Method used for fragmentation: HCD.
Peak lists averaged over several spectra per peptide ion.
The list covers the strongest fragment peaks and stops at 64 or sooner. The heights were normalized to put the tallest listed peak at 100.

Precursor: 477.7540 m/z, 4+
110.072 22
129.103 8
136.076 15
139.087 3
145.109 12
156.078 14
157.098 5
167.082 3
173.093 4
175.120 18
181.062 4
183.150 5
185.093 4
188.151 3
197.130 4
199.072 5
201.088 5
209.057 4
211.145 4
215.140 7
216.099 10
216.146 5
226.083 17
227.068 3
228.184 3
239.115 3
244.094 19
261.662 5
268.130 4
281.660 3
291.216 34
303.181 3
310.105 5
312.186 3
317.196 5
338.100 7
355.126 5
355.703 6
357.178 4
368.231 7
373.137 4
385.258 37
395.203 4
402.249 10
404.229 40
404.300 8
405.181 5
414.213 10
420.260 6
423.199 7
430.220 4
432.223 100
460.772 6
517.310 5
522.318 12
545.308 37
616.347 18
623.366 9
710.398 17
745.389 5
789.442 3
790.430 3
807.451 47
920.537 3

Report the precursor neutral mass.
M = (m/z − 1.00728) × 4 = 1906.987 Da.

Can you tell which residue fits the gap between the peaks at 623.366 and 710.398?
The gap comes to 87.032. The residue that fits is serine (S), residue mass 87.032.

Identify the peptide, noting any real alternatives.
[iTRAQ4plex]-ATDIAENELPSTHPIR
Probability correct: 0.99
Alternatives: n/a

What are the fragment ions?
175.120 y1, 385.258 y3, 522.318 y4, 261.662 y4^2, 623.366 y5, 312.186 y5^2, 710.398 y6, 355.703 y6^2, 807.451 y7, 404.229 y7^2, 920.537 y8, 460.772 y8^2, 216.146 b1, 317.196 b2, 432.223 b3, 545.308 b4, 616.347 b5, 745.389 b6, 368.231 y3-17, 303.181 y5-18^2, 789.442 y7-18, 790.430 y7-17, 414.213 b3-18, 188.151 a1, 517.310 a4, 157.098 PS-28 internal, 167.082 PS-18 internal, 173.093 AE-28 internal, 183.150 LP-28 internal, 185.093 PS internal, 201.088 AE internal, 211.145 LP internal, 216.099 EN-28 internal, 226.083 EN-18 internal, 239.115 TH internal, 244.094 EN internal, 355.126 ENE-18 internal, 357.178 NEL internal, 373.137 ENE internal, 423.199 PSTH internal, 110.072 immonium H, 145.109 whole tag

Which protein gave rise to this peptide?
14-3-3 protein I (14-3-3I, C0H4V6), residues 167 to 182.

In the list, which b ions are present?
b1, b2, b3, b4, b5 and b6.